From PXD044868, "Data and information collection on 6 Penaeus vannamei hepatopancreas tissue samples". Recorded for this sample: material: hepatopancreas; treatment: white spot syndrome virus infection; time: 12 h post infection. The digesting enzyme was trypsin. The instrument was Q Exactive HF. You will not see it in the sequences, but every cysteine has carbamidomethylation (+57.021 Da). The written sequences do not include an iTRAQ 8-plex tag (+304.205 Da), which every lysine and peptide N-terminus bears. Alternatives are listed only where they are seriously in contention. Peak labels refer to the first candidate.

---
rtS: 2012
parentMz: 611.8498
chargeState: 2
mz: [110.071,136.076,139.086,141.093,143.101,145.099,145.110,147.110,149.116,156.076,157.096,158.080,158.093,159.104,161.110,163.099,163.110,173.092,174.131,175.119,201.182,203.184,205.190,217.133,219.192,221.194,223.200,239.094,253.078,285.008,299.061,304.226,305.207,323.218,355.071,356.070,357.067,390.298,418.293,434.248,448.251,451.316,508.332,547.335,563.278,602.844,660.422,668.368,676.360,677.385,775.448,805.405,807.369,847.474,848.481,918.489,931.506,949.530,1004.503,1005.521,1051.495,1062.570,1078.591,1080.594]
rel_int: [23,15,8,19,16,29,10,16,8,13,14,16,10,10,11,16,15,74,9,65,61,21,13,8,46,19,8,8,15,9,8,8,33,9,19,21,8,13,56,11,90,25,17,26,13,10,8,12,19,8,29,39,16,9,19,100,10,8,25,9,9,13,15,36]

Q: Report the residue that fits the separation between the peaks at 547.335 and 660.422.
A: Measured gap 113.087 versus residue mass 113.084: a match to leucine or isoleucine (L/I).

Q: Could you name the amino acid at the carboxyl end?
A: R, that is, arginine.

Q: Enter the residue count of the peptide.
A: Its length is 8 residues.

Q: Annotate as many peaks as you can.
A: 158.093 = y1-17, 175.119 = y1, 390.298 = a1, 418.293 = b1, 448.251 = y4, 547.335 = b2, 563.278 = y5, 602.844 = parent-18(2+), 660.422 = b3, 676.360 = y6, 775.448 = b4, 805.405 = y7, 931.506 = b6-18

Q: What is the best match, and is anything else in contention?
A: LELDSSVR (prob. 0.99)